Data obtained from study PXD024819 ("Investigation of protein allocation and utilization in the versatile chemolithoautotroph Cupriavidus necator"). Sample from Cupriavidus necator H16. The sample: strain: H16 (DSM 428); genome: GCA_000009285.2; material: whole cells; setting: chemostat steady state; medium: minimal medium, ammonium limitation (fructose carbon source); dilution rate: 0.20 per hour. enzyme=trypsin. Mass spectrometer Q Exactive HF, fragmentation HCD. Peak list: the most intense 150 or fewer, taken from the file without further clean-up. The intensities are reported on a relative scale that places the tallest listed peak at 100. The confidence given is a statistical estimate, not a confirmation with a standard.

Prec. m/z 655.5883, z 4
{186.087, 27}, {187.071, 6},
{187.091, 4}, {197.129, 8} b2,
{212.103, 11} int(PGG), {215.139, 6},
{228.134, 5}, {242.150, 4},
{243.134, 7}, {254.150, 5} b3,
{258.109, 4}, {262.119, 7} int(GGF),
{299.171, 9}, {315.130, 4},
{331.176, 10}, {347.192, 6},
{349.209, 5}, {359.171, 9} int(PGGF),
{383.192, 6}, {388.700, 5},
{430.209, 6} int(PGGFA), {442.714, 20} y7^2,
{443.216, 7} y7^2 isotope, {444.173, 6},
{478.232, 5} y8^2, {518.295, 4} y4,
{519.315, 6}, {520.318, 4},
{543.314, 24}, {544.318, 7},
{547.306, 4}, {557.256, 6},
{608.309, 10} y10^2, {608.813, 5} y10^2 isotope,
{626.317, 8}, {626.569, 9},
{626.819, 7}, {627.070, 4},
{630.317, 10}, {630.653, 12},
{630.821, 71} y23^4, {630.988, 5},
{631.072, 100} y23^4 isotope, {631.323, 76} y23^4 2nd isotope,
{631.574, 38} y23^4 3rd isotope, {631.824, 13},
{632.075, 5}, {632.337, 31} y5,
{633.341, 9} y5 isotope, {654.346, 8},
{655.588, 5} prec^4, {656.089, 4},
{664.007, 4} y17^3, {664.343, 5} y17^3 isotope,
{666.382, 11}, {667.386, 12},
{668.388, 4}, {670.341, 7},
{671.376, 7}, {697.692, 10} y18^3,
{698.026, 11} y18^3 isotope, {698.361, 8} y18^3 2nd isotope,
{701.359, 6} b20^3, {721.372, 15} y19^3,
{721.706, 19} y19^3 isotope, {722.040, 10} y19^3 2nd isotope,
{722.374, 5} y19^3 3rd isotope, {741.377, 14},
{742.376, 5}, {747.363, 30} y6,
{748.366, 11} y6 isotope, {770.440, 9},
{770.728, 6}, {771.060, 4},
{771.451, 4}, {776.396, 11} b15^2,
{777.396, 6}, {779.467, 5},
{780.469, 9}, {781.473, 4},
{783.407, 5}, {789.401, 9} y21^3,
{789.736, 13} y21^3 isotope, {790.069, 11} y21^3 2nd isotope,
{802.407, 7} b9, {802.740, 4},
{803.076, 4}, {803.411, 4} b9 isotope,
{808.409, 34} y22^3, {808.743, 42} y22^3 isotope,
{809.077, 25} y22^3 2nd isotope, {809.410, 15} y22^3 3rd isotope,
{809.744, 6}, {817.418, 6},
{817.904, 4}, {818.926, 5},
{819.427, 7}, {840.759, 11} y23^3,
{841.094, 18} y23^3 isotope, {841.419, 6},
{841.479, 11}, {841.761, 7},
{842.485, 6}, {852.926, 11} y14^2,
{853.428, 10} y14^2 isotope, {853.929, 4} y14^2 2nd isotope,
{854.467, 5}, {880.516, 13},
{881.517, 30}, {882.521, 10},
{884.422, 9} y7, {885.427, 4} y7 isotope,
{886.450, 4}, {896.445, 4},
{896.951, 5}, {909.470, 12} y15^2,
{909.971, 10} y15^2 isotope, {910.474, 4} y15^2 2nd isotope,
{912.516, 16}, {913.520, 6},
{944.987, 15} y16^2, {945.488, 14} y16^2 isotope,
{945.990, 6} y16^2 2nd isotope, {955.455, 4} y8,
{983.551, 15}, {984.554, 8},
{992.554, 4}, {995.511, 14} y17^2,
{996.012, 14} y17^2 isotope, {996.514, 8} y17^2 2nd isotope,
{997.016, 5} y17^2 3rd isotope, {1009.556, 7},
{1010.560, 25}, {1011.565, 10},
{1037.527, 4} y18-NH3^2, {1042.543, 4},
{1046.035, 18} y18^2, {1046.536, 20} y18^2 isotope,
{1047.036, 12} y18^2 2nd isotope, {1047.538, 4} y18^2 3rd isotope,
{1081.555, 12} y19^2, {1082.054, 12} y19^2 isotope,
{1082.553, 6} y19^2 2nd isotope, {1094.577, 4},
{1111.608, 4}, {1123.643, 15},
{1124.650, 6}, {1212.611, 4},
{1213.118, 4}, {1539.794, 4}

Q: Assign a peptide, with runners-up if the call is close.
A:
- VPGGFATTALAFRDFLAHN(+0.98)NLTER (98%)